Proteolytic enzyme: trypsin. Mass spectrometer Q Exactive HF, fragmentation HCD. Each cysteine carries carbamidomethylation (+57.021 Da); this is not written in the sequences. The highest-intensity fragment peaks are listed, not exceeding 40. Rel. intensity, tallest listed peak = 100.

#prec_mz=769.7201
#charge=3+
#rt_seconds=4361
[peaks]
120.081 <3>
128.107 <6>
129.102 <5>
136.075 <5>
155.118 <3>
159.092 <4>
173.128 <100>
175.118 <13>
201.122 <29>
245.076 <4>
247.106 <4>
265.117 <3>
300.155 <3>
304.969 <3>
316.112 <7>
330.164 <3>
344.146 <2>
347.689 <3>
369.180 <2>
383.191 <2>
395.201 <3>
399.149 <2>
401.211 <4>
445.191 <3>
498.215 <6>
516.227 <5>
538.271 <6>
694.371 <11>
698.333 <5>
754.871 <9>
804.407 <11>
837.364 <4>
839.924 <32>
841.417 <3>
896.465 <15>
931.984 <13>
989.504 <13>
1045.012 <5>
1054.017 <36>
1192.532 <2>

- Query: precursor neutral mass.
  M = (m/z − 1.00728) × 3 = 2306.138 Da.

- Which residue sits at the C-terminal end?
  That is arginine (R).

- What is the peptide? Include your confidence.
  TVEDAIAVLSVAEEADRHPER
Chance of being right: 99%

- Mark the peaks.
  175.12 = y1, 401.21 = y3, 538.27 = y4, 694.37 = y5, 347.69 = y5(2+), 698.33 = y12(2+), 754.87 = y13(2+), 804.41 = y14(2+), 839.92 = y15(2+), 896.47 = y16(2+), 931.98 = y17(2+), 989.50 = y18(2+), 1054.02 = y19(2+), 201.12 = b2, 330.16 = b3, 445.19 = b4, 516.23 = b5, 1192.53 = y10-17, 1045.01 = y19-18(2+), 498.22 = b5-18, 173.13 = a2, 245.08 = internal ED, 300.16 = internal DAI, 316.11 = internal EDA, 344.15 = internal VED

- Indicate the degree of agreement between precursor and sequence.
  Calculated m/z: 769.7240; error: -5.1 ppm.

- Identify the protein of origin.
  Coiled-coil domain-containing protein 124 (Ccdc124, Q9D8X2), residues 141 to 161.

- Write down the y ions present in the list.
  y1, y3, y4, y5, y12, y13, y14, y15, y16, y17, y18 and y19.

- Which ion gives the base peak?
  The identity of the m/z 173.128 peak is a2: the first 2 residues (TV), charge 1+, minus CO.